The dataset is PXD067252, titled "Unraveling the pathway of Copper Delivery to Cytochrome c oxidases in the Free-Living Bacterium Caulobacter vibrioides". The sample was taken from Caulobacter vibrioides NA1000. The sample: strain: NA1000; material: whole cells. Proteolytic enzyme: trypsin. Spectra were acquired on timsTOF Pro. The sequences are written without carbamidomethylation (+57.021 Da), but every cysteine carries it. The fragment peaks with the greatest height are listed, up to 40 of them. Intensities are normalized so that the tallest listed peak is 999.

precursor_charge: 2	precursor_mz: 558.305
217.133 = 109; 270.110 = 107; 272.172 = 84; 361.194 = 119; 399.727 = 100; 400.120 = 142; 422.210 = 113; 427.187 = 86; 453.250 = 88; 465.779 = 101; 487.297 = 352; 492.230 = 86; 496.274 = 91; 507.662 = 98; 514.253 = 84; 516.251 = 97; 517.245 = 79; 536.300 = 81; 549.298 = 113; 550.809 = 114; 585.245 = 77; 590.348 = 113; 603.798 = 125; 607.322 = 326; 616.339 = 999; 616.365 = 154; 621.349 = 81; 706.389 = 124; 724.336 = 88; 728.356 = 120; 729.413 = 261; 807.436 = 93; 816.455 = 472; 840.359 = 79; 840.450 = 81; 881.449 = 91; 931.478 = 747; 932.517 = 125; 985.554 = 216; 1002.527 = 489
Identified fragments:
y7-18^2: 399.727
y4: 487.297
precursor-18^2: 549.298
y5: 616.339
y6: 729.413
y7: 816.455
y8: 931.478
y9: 1002.527
Leading candidate: LADSIEQALR, firm, 99%
Chemical formula: C47H82N14O17
Bond coverage: 6 of 9
Protein match: UvrABC system protein A (uvrA, A0A0H3CB72)
Residues: 221-230
Precursor neutral mass: 1114.595 Da